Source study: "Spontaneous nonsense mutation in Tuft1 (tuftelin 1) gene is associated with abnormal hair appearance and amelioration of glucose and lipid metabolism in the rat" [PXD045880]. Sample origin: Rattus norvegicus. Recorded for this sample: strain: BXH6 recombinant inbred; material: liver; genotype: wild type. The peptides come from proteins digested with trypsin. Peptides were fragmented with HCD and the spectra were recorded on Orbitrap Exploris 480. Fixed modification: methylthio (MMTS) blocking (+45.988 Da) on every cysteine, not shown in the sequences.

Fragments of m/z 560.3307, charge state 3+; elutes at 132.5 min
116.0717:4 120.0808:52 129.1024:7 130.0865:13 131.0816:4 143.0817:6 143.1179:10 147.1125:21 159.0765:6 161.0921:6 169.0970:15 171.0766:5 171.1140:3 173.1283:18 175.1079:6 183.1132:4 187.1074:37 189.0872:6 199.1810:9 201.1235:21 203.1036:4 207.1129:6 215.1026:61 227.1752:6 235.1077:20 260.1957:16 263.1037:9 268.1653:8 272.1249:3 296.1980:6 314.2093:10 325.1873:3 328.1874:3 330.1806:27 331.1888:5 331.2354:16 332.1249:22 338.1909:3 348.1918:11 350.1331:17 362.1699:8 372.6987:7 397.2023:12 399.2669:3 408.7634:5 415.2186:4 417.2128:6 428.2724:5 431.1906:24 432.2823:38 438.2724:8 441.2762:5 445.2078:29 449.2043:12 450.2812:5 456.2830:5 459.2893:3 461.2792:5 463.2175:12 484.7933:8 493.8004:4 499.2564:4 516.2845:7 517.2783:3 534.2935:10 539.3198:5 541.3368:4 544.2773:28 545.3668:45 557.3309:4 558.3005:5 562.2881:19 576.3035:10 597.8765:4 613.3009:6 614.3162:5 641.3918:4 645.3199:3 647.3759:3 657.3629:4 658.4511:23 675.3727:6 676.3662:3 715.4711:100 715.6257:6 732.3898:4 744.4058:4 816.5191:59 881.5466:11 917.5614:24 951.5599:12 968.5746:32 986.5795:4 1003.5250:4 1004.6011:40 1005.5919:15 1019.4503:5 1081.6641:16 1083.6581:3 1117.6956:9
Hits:
1. VDFSILSTTGLLTALK - 99%
PTMs: none
Mass error: +8.9 ppm
Matched intensity: 74%
Cleavages seen: 14 of 15
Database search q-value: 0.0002
Ions assigned: 120.0808 immonium F, 129.1024 y1-H2O, 130.0865 y1-NH3, 131.0816 internal TG-CO, 143.1179 internal GL-CO, 147.1125 y1, 159.0765 internal TG, 161.0921 internal ST-CO, 171.0766 internal ST-H2O, 171.1140 internal GL, 173.1283 internal SI-CO, 175.1079 internal TT-CO, 183.1132 internal SI-H2O, 187.1074 a2, 189.0872 internal ST, 199.1810 internal IL-CO, 201.1235 internal SI, 203.1036 internal TT, 207.1129 internal FS-CO, 215.1026 b2, 227.1752 internal IL, 235.1077 internal FS, 260.1957 y2, 263.1037 internal DF, 314.2093 y3-NH3, 330.1806 internal FSI-H2O, 331.2354 y3, 332.1249 internal DFS-H2O, 348.1918 internal FSI, 350.1331 internal DFS, 362.1699 b3, 408.7634 y8^2, 431.1906 b4-H2O, 432.2823 y4, 449.2043 b4, 450.2812 y9-H2O^2, 459.2893 y9^2, 461.2792 internal FSIL, 463.2175 internal DFSI, 493.8004 y10-H2O^2, 534.2935 a5, 544.2773 b5-H2O, 545.3668 y5, 562.2881 b5, 647.3759 a6, 657.3629 b6-H2O, 658.4511 y6, 675.3727 b6, 715.4711 y7, 816.5191 y8, 917.5614 y9, 986.5795 y10-H2O, 1004.6011 y10, 1117.6956 y11